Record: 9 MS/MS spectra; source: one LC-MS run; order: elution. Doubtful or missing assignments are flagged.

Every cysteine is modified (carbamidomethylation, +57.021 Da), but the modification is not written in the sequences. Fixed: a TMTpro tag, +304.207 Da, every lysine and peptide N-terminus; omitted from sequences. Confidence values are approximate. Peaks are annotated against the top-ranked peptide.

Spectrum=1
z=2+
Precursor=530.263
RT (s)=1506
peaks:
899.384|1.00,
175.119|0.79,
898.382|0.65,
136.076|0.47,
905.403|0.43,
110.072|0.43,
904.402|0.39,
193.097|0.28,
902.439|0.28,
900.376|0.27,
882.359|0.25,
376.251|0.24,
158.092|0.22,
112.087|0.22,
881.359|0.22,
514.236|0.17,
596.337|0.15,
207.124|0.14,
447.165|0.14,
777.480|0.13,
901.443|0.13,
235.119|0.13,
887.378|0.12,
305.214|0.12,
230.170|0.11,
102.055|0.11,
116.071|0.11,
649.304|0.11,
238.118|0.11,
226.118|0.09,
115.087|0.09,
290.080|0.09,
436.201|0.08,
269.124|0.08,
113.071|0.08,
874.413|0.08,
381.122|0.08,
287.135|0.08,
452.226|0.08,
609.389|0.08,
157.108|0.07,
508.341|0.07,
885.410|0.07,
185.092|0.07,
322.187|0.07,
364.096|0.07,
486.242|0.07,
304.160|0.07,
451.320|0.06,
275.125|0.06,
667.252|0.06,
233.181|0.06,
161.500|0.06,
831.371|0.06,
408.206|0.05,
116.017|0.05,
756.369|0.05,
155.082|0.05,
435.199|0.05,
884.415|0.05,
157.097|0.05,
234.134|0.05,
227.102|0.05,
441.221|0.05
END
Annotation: nothing assigned
Likeliest peptide: unassigned

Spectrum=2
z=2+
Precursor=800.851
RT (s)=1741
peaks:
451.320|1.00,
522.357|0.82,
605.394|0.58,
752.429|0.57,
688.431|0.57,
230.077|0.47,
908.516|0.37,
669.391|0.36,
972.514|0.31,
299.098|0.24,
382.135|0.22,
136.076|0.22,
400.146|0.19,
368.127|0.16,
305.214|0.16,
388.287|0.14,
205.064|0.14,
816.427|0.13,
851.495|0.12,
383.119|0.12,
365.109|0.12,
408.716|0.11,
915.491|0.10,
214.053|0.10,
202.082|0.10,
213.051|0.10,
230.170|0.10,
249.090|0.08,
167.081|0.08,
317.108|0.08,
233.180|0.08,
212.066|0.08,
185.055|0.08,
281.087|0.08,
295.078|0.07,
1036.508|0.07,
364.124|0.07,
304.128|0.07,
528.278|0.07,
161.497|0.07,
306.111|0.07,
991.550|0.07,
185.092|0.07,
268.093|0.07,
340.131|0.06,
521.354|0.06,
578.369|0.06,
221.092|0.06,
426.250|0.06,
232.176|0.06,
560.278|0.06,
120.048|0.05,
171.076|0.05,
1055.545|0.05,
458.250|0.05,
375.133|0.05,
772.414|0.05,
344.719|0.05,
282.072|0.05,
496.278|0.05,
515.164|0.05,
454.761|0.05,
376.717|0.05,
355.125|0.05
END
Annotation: nothing assigned
Likeliest peptide: no reliable match

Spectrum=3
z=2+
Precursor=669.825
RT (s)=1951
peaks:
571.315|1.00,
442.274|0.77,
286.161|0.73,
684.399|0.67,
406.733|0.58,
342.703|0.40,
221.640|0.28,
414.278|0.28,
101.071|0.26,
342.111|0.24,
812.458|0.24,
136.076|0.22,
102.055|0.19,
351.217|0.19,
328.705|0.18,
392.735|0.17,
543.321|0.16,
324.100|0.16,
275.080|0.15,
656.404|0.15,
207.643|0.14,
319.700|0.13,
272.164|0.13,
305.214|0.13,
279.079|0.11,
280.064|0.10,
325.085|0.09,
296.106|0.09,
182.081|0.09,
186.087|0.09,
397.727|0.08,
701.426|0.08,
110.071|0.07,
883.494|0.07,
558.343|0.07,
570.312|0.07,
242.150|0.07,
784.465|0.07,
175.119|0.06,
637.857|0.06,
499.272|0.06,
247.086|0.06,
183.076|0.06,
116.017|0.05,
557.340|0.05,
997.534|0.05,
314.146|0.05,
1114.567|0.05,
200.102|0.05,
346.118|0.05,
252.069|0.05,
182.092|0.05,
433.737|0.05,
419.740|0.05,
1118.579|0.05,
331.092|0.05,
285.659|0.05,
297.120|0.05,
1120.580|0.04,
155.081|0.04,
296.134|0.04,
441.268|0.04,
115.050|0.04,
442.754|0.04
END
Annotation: nothing assigned
Likeliest peptide: not identified

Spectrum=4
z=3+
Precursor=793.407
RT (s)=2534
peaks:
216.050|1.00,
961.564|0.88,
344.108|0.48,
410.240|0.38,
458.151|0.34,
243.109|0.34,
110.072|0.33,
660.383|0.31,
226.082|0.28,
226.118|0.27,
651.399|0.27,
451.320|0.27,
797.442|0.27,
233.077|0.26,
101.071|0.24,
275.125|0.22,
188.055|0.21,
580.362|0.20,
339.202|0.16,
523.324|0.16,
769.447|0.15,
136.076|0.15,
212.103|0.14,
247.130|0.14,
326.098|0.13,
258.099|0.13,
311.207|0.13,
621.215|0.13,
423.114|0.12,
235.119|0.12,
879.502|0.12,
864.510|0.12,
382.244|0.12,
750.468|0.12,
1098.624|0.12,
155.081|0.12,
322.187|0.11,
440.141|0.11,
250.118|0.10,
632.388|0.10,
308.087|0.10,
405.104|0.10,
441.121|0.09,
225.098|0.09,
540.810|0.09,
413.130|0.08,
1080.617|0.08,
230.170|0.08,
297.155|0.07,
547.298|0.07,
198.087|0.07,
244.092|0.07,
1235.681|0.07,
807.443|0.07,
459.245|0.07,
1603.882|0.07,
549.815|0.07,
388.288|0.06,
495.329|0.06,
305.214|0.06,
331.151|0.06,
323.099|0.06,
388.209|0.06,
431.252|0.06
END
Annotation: nothing assigned
Likeliest peptide: not identified

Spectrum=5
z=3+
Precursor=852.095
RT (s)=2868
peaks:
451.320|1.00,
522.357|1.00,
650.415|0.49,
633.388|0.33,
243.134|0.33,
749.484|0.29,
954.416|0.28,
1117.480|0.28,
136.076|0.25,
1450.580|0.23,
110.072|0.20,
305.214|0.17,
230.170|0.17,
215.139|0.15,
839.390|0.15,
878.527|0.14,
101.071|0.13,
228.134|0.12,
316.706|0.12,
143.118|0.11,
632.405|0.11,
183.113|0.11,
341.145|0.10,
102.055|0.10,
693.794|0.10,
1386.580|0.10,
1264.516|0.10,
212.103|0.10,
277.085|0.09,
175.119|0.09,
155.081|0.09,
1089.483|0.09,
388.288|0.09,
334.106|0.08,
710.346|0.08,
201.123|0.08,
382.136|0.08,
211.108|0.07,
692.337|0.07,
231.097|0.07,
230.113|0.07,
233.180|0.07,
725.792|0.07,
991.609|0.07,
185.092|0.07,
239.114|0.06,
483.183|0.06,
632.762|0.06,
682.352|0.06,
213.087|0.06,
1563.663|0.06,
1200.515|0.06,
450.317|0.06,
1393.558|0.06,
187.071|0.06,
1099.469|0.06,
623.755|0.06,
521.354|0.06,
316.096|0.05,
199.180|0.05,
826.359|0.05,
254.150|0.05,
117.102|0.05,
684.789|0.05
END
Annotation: nothing assigned
Likeliest peptide: no peptide assigned

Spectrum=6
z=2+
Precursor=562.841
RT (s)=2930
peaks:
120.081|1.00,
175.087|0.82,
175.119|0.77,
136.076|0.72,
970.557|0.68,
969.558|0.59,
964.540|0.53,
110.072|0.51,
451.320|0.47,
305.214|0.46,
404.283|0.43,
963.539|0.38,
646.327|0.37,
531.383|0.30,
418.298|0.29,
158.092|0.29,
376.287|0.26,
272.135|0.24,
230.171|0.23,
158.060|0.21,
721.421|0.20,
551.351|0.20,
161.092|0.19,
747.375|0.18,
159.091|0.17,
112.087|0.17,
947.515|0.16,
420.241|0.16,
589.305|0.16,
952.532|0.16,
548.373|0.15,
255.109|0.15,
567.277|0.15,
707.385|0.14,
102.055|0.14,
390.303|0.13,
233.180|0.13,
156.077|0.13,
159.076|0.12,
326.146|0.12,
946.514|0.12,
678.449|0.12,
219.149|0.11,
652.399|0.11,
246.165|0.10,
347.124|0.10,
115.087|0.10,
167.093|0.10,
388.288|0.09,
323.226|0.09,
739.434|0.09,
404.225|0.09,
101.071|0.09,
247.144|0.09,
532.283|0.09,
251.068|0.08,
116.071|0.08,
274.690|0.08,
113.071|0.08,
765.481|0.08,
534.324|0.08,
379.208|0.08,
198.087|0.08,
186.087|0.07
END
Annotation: 175.119 is y1+ | 707.385 is y6+ | 418.298 is b1+ | 678.449 is b3+ | 765.481 is b4+ | 158.092 is y1-NH3+ | 390.303 is a1+ | 101.071 is imm Q | 112.087 is imm R-NH3 | 120.081 is imm F | 305.214 is tag ion
Likeliest peptide: LFLSQGR 45%

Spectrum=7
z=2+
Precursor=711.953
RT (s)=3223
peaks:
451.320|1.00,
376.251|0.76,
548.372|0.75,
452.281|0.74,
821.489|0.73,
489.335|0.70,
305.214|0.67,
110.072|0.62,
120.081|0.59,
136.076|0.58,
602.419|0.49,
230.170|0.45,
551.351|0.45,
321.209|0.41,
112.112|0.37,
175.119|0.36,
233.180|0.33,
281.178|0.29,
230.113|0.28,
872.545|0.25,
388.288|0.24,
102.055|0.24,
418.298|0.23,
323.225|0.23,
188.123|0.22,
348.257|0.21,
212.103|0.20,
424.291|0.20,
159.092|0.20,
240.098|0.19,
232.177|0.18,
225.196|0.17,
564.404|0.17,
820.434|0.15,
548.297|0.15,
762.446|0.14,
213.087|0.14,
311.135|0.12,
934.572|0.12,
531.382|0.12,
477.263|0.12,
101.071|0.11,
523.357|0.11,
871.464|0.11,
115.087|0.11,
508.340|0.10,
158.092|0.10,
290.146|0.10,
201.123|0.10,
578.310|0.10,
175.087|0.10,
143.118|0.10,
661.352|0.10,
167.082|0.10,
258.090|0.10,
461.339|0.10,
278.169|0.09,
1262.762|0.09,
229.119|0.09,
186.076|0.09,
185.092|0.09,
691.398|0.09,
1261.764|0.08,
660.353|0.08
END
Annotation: 451.320 is y1+ | 564.404 is y2+ | 821.489 is y4+ | 934.572 is y5+ | 376.251 is b1+ | 489.335 is b2+ | 602.419 is b3+ | 348.257 is a1+ | 461.339 is a2+ | 305.214 is tag ion
Likeliest peptide: AILPCIK 20%; AIIPCIK 20%
I/L variants: identical fragment masses.

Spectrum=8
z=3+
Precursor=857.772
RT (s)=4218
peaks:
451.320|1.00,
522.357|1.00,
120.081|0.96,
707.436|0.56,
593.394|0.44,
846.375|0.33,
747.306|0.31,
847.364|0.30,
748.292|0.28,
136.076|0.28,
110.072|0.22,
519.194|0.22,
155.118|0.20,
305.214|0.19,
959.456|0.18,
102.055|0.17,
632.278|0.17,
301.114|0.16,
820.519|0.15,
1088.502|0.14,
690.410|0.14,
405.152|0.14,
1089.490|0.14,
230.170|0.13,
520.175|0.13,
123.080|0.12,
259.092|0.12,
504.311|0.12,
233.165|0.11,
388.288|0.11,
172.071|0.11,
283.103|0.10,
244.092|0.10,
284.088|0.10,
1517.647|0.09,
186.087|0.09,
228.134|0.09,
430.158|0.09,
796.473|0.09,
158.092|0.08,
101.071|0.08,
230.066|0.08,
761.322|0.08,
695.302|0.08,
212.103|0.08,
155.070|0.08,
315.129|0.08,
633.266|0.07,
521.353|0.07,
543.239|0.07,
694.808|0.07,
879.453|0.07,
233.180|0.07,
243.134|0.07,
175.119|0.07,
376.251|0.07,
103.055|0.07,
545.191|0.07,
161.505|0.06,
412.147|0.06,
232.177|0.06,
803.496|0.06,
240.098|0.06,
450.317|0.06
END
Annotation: nothing assigned
Likeliest peptide: not identified

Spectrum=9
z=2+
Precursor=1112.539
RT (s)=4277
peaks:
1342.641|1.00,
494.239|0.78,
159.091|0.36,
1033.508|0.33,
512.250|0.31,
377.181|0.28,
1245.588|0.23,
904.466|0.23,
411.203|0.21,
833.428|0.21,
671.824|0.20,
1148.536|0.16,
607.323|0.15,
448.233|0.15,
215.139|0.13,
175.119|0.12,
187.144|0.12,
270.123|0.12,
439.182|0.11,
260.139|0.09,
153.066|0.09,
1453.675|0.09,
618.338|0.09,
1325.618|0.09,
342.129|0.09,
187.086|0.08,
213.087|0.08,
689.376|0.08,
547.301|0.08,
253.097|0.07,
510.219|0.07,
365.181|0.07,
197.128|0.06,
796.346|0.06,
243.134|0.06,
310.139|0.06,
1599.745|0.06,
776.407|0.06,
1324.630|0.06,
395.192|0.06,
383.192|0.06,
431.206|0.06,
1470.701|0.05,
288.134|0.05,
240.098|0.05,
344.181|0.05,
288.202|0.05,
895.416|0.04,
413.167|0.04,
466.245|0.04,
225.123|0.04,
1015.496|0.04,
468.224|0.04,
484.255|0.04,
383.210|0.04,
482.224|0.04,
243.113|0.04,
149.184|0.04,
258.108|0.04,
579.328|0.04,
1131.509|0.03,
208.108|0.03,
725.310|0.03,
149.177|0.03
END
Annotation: nothing assigned
Likeliest peptide: not identified

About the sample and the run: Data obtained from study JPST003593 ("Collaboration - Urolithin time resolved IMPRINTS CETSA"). Derived from Homo sapiens. Experimental condition: strain: HEK293; material: cells; fraction: 2. The proteins underwent trypsin digestion. For these measurements the instrument was Q Exactive and fragmentation was done by HCD.